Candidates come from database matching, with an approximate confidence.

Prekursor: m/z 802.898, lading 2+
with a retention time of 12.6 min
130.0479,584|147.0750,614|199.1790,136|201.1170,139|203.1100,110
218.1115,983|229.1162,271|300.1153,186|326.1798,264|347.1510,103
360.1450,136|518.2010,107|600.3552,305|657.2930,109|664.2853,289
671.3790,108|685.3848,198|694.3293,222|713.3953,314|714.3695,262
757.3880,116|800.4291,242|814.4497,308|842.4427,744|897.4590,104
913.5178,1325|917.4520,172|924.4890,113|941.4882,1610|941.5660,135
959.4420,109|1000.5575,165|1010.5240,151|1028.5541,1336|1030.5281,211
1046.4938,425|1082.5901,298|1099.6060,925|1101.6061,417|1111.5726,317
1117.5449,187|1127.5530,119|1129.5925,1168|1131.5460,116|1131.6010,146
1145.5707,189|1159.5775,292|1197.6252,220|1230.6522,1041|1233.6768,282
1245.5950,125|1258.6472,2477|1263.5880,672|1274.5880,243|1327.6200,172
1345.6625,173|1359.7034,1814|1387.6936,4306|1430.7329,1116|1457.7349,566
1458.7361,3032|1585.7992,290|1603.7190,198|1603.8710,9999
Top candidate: IDISERQVSTEEAQ 0.99
Elemental formula: C65H109N19O28 | Calculated monoisotopic mass: 1603.7689 Da | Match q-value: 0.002 | Protein: Ras-related protein Rab-9A (RAB9A, P51151) | Position in protein: 126-139 | Species: Homo sapiens | Residues whose order the peaks leave open: I1-D2, S4-R6
Peak assignments: 147.08 [y1], 218.11 [y2], 347.15 [y3], 664.29 [y6], 1263.59 [y11], 229.12 [b2], 714.37 [b6], 842.44 [b7], 941.49 [b8], 1028.55 [b9], 1129.59 [b10], 1258.65 [b11], 1387.69 [b12], 694.33 [b12^2], 1458.74 [b13], 130.05 [y1-17], 1245.60 [y11-18], 924.49 [b8-17], 1010.52 [b9-18], 1111.57 [b10-18], 201.12 [a2], 814.45 [a7], 913.52 [a8], 1000.56 [a9], 1101.61 [a10], 1230.65 [a11], 1430.73 [a13], 360.15 [int(TEE)]

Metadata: Biological source: Homo sapiens. Sample conditions: run type: fraction series; strain: IHW09075; material: HLA-homozygous B lymphoblastoid cells; medium: RPMI with 15% fetal bovine serum and sodium pyruvate; extract: HLA-DQ-bound peptides (SPVL3 antibody affinity eluate); fraction: RP-HPLC fraction 18. The analysis was done without digesting the sample with a protease. Instrument | TripleTOF 5600.